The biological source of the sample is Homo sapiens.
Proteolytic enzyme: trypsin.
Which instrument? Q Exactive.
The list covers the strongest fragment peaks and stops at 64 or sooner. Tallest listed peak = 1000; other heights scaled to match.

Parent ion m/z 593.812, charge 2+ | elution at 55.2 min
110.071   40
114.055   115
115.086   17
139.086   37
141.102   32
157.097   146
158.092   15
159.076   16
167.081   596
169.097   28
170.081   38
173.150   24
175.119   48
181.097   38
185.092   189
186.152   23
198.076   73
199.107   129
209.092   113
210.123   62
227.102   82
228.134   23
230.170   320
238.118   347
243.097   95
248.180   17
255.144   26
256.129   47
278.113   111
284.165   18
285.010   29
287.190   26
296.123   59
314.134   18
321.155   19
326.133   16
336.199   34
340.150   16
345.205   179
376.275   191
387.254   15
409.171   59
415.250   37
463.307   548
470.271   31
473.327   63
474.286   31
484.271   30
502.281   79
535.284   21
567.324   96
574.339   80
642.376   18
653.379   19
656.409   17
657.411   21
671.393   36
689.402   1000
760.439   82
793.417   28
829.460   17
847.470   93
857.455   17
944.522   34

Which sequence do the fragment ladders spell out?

Precursor (2+) at m/z 593.812: neutral mass 1185.609 Da.

y series from the C-terminal end, starting value H2O + H+ (19.018):
y1 376.275: +357.257 = K(+229.16)
y2 463.307: +87.032 = S
y4 689.402: +226.095 = a mass that would fit E + P
y5 760.439: +71.037 = A
y6 847.470: +87.031 = S
y7 944.522: +97.052 = P
Step from the final y ion to the whole peptide (MH+): 242.09 = a mass that would fit N + Q

b series, N-terminal residue first, counted from a proton (1.007):
b1 114.055: +113.048 = A with the terminal +42.01
b2 243.097: +129.042 = E
b3 340.150: +97.053 = P

These singly charged ions give only part of the sequence: [+42.0106]-AEPSA[226.095 Da]SK[+229.1629].

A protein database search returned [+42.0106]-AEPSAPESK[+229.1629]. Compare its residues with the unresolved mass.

PE accounts for the 226.095 gap (calc. 226.095).
Total: 1185.608 Da calculated, 1185.609 Da from the precursor.

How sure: 99%
Annotated peaks: b1 (114.06), internal AP-CO (141.10), internal PS-CO (157.10), internal SA (159.08), internal PS-H2O (167.08), internal AP (169.10), internal PS (185.09), internal EP-CO (199.11), internal EP-H2O (209.09), internal EP (227.10), intact tag (230.17), internal PSA-H2O (238.12), b2 (243.10), internal PSA (256.13), internal EPS-H2O (296.12), internal EPS (314.13), y4-H2O²⁺ (336.20), b3 (340.15), y4²⁺ (345.21), y1 (376.28), b4-H2O (409.17), y2 (463.31), y3-H2O (574.34), y4-H2O (671.39), y4 (689.40), y5 (760.44), y6-H2O (829.46), y6 (847.47), y7 (944.52)